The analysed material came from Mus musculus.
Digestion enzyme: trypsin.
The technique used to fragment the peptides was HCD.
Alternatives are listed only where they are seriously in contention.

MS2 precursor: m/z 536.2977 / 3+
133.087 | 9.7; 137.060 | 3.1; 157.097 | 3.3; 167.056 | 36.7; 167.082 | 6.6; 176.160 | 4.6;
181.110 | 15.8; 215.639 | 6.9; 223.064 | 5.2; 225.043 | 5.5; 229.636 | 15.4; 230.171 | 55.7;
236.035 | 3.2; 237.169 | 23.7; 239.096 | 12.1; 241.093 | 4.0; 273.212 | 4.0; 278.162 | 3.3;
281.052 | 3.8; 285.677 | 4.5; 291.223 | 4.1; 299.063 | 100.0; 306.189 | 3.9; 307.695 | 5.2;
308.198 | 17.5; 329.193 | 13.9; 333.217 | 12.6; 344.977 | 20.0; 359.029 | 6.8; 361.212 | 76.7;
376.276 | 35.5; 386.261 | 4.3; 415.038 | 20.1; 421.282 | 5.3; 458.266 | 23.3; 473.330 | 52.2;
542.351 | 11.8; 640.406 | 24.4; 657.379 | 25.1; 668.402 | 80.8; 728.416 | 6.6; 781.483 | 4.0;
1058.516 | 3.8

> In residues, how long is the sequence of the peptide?
10 amino acid residues.

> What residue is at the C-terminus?
Lysine (K).

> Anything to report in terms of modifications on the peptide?
Reportable modification: yes; a TMT 6/10/11-plex tag on the N-terminus, phosphorylation on S8 and a TMT 6/10/11-plex tag on K10.

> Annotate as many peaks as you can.
376.28 y1
473.33 y2
237.17 y2²⁺
361.21 b1
458.27 b2
668.40 b4
781.48 b5
542.35 y3-H3PO4
657.38 y4-H3PO4
329.19 y4-H3PO4²⁺
728.42 y5-H3PO4
333.22 a1
640.41 a4
308.20 PPL internal
421.28 PPLI internal
230.17 tag ion

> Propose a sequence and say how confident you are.
[TMT6plex]-MPPLIADS[Phospho]PK[TMT6plex]
Estimated confidence: almost certain, 99%

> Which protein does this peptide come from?
5'-AMP-activated protein kinase catalytic subunit alpha-2 (Prkaa2, Q8BRK8), residues 370 to 379.